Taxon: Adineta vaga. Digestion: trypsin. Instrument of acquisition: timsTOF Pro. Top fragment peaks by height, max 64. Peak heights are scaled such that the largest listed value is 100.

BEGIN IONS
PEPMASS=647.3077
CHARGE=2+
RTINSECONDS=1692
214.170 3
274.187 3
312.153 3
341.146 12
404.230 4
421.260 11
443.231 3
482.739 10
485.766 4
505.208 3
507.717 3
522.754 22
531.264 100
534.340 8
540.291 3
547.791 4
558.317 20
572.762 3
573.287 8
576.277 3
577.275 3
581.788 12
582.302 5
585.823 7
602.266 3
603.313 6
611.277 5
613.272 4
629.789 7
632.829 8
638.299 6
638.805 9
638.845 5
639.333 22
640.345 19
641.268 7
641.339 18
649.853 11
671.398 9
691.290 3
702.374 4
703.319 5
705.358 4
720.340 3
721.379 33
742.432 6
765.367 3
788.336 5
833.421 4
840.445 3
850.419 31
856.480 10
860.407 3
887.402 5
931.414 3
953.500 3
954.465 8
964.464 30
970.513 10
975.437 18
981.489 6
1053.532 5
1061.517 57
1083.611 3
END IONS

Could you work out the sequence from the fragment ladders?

For the precursor at m/z 647.3077 in charge state 2+, the neutral mass is 1292.601 Da.

In the y series, reading runs from the C-terminus and begins at water plus a proton (19.018):
y2 274.187: +255.169 = possibly R + V
y3 421.260: +147.073 = F
y4 558.317: +137.057 = H
y5 721.379: +163.062 = Y
y6 850.419: +129.040 = E
y7 964.464: +114.045 = N
y8 1061.517: +97.053 = P
From the last y ion to the whole peptide (MH+): 232.09 = possibly M + T

The steps fix <gap 232.09>PNEYHF<gap 255.169>, where a mass stands for residues that they leave open.

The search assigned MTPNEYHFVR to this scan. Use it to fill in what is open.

MT weighs 232.088, for the gap of 232.09.
VR weighs 255.170, for the gap of 255.169.
Whole peptide: calculated 1292.597 Da, measured 1292.601.

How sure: 0.99
Interpreted peaks: y(2) (274.187), int. PNE (341.146), y(3)-NH3 (404.230), y(3) (421.260), y(7)(2+) (482.739), y(8)-NH3(2+) (522.754), y(8)(2+) (531.264), y(4) (558.317), y(9)(2+) (581.788), precursor-H2O(2+) (638.299), precursor-H2O(2+) M+1 (638.805), int. PNEYH (641.268), y(5) (721.379), int. PNEYHF (788.336), y(6) (850.419), y(7) (964.464), y(8) (1061.517)